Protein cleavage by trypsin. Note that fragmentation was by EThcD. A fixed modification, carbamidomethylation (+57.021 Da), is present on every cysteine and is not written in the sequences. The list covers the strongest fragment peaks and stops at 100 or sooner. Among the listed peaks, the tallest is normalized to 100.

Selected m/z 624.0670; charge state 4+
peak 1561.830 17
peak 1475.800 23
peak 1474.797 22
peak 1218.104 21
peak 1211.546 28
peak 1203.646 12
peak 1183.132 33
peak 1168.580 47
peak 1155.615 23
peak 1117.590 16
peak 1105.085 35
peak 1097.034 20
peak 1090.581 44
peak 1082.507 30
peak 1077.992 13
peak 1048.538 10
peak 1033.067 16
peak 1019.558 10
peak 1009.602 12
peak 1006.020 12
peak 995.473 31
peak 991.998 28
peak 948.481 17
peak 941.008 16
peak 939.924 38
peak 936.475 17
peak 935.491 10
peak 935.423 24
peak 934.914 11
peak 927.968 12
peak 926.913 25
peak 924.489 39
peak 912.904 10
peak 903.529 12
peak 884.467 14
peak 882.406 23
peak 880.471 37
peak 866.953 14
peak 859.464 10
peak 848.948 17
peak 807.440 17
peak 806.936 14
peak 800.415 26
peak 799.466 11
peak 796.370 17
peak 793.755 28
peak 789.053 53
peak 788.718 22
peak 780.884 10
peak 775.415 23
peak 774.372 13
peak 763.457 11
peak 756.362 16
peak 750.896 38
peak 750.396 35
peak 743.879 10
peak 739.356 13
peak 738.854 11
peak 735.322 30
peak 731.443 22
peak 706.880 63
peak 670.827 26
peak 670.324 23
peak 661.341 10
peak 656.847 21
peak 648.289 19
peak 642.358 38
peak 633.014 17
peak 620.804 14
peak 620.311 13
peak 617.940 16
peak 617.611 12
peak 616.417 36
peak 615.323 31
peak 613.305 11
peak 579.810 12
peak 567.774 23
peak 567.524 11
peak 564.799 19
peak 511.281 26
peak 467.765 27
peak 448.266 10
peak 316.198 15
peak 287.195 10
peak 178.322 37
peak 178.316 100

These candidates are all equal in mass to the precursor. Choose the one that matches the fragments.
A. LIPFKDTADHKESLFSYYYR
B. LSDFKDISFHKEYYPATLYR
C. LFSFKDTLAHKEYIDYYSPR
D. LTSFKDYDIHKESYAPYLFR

A, i.e. LIPFKDTADHKESLFSYYYR. Series b, y, c and z, matched ions: 21 for A, 2 for B, 3 for C and 5 for D.

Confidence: 0.99
Labelled peaks: 756.362 is y(18)³⁺; 567.524 is y(18)⁴⁺; 648.289 is z(4); 735.322 is z(5); 995.473 is z(7); 1082.507 is z(8); 1211.546 is z(9); 670.324 is z(10)²⁺; 738.854 is z(11)²⁺; 796.370 is z(12)²⁺; 939.924 is z(15)²⁺; 788.718 is z(19)³⁺; 616.417 is c(5); 731.443 is c(6); 903.529 is c(8); 1155.615 is c(10); 642.358 is c(11)²⁺; 706.880 is c(12)²⁺; 750.396 is c(13)²⁺; 806.936 is c(14)²⁺; 880.471 is c(15)²⁺; 1168.580 is c(19)²⁺; 567.774 is y(18)⁴⁺+i; 670.827 is z(10)²⁺+i; 739.356 is z(11)²⁺+i; 750.896 is c(13)²⁺+i; 789.053 is z(19)³⁺+i; 807.440 is c(14)²⁺+i